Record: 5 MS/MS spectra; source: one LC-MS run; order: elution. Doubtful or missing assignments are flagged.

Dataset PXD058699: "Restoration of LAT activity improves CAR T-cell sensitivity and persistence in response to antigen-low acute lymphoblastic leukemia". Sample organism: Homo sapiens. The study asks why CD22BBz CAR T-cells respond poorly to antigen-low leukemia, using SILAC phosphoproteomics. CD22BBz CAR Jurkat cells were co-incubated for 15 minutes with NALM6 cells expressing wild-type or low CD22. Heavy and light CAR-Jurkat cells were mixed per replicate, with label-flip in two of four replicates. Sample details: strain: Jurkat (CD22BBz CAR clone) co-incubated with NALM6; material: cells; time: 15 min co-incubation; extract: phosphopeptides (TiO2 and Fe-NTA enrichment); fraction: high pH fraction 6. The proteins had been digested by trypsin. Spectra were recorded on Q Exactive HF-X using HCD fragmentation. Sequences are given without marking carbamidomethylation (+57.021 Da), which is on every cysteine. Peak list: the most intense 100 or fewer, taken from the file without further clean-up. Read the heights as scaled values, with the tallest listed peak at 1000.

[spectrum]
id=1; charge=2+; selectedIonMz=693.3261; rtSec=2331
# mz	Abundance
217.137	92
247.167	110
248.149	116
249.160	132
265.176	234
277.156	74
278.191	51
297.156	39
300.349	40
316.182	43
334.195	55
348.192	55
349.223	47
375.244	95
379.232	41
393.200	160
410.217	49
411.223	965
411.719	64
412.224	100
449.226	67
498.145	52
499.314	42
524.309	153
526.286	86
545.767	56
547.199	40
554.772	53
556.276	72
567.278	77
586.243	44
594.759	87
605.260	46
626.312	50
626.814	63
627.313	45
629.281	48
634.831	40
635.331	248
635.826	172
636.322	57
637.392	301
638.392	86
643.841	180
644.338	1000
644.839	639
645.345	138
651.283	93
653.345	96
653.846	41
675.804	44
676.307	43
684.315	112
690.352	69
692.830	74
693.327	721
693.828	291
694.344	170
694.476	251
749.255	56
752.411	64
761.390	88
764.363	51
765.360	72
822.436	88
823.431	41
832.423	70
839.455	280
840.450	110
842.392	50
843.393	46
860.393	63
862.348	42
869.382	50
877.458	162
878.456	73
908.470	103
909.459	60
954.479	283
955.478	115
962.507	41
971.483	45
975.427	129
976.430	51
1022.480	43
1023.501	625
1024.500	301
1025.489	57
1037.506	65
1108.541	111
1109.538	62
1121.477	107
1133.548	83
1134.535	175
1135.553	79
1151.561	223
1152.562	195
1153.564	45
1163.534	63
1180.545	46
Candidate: AYEYMGFIMEK(+4) (prob. 95%)
Precursor mass error: +2.3 ppm
Annotated peaks:
411.223	y3 +MEK(+4)
524.309	y4 +I
1151.561	y9
862.348	b7
975.427	b8 +I
1133.548	y9-H2O
1134.535	y9-NH3
567.278	y9-H2O²⁺
684.315	parent-H2O²⁺
693.327	parent²⁺
449.226	int. MGFI
412.224	y3 13C
693.828	parent²⁺ 13C
976.430	b8 13C
1152.562	y9 13C
1153.564	y9 13C2

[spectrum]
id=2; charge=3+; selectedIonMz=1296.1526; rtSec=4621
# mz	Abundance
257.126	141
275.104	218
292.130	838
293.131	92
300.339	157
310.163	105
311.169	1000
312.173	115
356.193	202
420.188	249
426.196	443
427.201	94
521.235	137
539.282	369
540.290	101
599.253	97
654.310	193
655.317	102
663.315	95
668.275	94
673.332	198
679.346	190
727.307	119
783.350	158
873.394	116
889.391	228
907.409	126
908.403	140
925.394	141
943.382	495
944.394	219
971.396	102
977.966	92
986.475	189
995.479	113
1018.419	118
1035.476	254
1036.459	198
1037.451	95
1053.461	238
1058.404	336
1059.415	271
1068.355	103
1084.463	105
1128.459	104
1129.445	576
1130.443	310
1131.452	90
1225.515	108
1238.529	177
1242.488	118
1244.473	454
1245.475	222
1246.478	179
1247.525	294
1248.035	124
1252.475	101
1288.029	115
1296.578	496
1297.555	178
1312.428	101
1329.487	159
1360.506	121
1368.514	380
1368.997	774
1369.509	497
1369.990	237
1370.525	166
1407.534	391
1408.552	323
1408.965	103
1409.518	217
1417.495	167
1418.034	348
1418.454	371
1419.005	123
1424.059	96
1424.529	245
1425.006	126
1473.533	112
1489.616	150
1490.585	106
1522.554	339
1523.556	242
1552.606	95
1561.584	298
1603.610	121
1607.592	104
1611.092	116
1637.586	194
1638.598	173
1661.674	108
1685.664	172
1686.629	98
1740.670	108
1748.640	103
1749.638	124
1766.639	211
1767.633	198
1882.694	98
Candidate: YQQTM(ox)GSLQPLCHS(ph)DYDEDDYDADCEDIDCK(+4) (prob. 98%)
Precursor mass error: +2.8 ppm
Annotated peaks:
311.169	y2 +CK(+4)
426.196	y3 +D
539.282	y4 +I
654.310	y5 +D
783.350	y6 +E
943.382	y7 +C
1058.404	y8 +D
1129.445	y9 +A
1244.473	y10 +D
1407.534	y11 +Y
1522.554	y12 +D
1637.586	y13 +D
1766.639	y14 +E
1312.428	y20²⁺
1417.495	y22²⁺ +PL
292.130	b2 +YQ
420.188	b3 +Q
521.235	b4 +T
668.275	b5 +M(ox)
925.394	b8 +GSL
1053.461	b9 +Q
1748.640	y14-H2O
1368.514	y22-H3PO4²⁺
1408.965	y22-NH3²⁺
275.104	b2-NH3
907.409	b8-H2O
1036.459	b9-NH3
257.126	int. QQ
293.131	b2 13C
312.173	y2 13C
427.201	y3 13C
540.290	y4 13C
655.317	y5 13C
944.394	y7 13C
1059.415	y8 13C
1130.443	y9 13C
1131.452	y9 13C2
1245.475	y10 13C
1246.478	y10 13C2
1523.556	y12 13C
1638.598	y13 13C
1749.638	y14-H2O 13C
1767.633	y14 13C

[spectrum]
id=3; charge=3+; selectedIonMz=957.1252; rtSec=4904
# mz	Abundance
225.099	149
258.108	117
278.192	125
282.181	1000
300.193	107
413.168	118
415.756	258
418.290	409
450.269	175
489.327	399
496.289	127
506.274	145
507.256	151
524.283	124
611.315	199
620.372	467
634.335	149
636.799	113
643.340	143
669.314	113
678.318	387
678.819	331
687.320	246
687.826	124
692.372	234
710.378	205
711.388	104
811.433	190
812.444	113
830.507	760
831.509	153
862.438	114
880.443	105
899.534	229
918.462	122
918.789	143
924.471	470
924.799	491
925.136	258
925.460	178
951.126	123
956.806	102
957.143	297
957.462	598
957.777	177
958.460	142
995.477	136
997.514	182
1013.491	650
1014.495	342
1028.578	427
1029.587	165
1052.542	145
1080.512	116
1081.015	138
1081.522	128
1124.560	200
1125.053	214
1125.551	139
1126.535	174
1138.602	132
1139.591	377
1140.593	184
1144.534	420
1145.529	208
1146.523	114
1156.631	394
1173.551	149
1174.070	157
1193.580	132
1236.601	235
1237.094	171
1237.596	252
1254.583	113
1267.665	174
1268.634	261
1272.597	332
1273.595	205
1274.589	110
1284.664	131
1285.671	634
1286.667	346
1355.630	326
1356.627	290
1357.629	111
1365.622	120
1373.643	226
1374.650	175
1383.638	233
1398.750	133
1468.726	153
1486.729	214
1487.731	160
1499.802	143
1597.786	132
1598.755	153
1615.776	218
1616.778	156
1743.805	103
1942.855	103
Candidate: SVISHSVTSDMQTIEQES(ph)PIM(ox)AKPR at M+2 (prob. 90%)
Annotated peaks:
995.477	y8
300.193	b3 +SVI
524.283	b5 +SH
611.315	b6 +S
710.378	b7 +V
811.433	b8 +T
1013.491	b10 +SD
507.256	b10²⁺
1144.534	b11 +M
1272.597	b12 +Q
636.799	b12²⁺
1373.643	b13 +T
687.320	b13²⁺
1486.729	b14 +I
1615.776	b15 +E
1743.805	b16 +Q
282.181	b3-H2O
506.274	b5-H2O
692.372	b7-H2O
880.443	b9-H2O
1126.535	b11-H2O
1254.583	b12-H2O
1355.630	b13-H2O
678.318	b13-H2O²⁺
1468.726	b14-H2O
1598.755	b15-NH3
496.289	a5
678.819	b13-H2O²⁺ 13C
687.826	b13²⁺ 13C
812.444	b8 13C
1014.495	b10 13C
1145.529	b11 13C
1146.523	b11 13C2
1273.595	b12 13C
1274.589	b12 13C2
1356.627	b13-H2O 13C
1357.629	b13-H2O 13C2
1374.650	b13 13C
1487.731	b14 13C
1616.778	b15 13C

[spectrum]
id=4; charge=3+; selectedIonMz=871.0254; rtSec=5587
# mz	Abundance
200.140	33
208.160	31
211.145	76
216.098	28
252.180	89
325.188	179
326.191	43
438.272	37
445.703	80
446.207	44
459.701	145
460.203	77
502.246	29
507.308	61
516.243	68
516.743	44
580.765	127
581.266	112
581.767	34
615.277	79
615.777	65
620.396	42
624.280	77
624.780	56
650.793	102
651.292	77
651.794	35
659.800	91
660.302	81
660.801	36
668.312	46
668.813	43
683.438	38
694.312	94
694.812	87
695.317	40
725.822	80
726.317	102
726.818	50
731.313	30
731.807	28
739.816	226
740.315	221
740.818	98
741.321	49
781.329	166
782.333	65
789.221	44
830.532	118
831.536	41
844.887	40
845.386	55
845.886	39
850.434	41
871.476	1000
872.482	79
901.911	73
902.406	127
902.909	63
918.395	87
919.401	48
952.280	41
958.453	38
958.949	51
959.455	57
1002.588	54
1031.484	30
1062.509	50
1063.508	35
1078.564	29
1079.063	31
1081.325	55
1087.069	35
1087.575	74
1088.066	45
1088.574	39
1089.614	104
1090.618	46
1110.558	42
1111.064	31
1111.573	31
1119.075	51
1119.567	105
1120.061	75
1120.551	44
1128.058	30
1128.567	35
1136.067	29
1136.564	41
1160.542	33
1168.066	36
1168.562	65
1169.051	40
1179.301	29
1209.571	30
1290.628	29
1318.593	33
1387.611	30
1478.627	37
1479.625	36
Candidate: HGS(ph)GADS(ph)DYENTQSGDPLLGLEGK(+4) (prob. 98%)
Precursor mass error: +3.1 ppm
Annotated peaks:
208.160	y2 +GK(+4)
507.308	y5 +GLE
620.396	y6 +L
830.532	y8 +PL
1002.588	y10 +GD
1089.614	y11 +S
1179.301	b10
789.221	b8-H3PO4
952.280	b9-H3PO4
1081.325	b10-H3PO4
831.536	y8 13C
1090.618	y11 13C

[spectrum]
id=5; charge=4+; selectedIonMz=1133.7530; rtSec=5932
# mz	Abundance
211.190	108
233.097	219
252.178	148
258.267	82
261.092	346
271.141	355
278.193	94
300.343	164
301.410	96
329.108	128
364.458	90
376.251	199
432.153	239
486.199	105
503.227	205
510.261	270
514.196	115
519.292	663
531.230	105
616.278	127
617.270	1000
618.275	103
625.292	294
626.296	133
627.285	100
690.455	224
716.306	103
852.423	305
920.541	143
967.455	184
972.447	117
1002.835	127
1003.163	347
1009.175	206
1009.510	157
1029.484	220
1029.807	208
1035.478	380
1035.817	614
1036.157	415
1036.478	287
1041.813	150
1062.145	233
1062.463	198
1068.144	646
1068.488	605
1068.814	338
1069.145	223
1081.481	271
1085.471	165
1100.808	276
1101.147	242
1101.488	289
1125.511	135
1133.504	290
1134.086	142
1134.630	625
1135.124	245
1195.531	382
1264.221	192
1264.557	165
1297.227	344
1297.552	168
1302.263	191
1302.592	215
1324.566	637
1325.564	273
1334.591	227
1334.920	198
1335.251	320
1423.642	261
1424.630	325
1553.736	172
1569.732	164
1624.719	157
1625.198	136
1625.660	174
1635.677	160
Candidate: MENGVLGNALEGVHVEEEEGEK(+4)TEDES(ph)LVENNDNIDEEAR(+6) (prob. 55%); alternatively MENGVLGNALEGVHVEEEEGEK(+4)T(ph)EDESLVENNDNIDEEAR(+6) (prob. 35%)
The doubt is over which residue is modified.
Annotated peaks, assuming the first:
252.178	y2 +AR(+6)
510.261	y4 +EE
625.292	y5 +D
852.423	y7 +NI
967.455	y8 +D
1081.481	y9 +N
1195.531	y10 +N
1324.566	y11 +E
1423.642	y12 +V
1624.719	y27²⁺
1334.591	y35³⁺
1424.630	y38³⁺ +NGV
261.092	b2 +ME
432.153	b4 +NG
531.230	b5 +V
514.196	b5-NH3
627.285	b6-NH3
233.097	a2
503.227	a5
271.141	int. NGV
626.296	y5 13C
1325.564	y11 13C
1334.920	y35³⁺ 13C
1335.251	y35³⁺ 13C2